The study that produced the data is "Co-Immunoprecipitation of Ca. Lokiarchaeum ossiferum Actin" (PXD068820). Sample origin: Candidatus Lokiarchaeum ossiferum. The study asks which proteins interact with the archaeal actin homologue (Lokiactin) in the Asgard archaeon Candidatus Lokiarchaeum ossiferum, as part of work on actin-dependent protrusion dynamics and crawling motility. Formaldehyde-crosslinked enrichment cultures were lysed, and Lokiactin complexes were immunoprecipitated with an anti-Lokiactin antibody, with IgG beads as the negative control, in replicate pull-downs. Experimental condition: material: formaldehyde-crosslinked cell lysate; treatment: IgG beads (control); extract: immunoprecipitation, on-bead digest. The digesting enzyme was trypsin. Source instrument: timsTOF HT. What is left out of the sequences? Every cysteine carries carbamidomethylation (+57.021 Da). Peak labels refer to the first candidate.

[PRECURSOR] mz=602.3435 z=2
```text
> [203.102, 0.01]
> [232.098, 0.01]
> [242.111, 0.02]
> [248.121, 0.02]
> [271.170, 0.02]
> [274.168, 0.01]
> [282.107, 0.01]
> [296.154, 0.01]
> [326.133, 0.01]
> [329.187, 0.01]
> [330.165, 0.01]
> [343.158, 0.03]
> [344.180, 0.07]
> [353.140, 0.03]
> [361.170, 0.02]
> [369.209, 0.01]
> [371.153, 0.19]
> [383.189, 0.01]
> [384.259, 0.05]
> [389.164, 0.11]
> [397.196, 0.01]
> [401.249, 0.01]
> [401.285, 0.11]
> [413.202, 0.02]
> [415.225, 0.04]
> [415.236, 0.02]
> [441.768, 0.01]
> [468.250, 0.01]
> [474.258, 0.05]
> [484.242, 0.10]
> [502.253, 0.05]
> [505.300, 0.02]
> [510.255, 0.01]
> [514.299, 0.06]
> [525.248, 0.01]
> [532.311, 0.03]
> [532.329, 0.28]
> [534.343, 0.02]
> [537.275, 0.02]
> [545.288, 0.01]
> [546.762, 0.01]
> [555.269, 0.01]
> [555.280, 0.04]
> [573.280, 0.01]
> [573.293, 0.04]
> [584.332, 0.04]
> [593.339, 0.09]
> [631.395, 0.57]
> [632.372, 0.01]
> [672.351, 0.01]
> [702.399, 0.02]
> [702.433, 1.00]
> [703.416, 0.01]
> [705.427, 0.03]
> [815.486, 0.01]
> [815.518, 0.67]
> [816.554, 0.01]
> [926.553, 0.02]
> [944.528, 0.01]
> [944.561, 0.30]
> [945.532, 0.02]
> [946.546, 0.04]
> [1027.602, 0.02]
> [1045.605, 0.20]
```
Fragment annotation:
y3 +ILR	401.285
y4 +M	532.329
y5 +V	631.395
y6 +A	702.433
y7 +L	815.518
y8 +E	944.561
y9 +T	1045.605
b4	389.164
b5 +L	502.253
b6 +A	573.293
b7 +V	672.351
y3-NH3	384.259
y8-H2O	926.553
y9-H2O	1027.602
y9-H2O^2+	514.299
b3-H2O	242.111
b4-H2O	371.153
b5-H2O	484.242
b6-H2O	555.280
a4	361.170
a5	474.258
p-H2O^2+	593.339
internal TEL	344.180
internal LAVM	415.236
Peptide matches:
* SATELAVMILR | firm, 99%
Elemental formula: C52H94N14O16S; Monoisotopic mass: 1202.6693 Da; From protein: Thermosome subunit alpha (NEF87_004053, A0ABY6HW68); Protein positions: 505-515; Organism: Candidatus Lokiarchaeum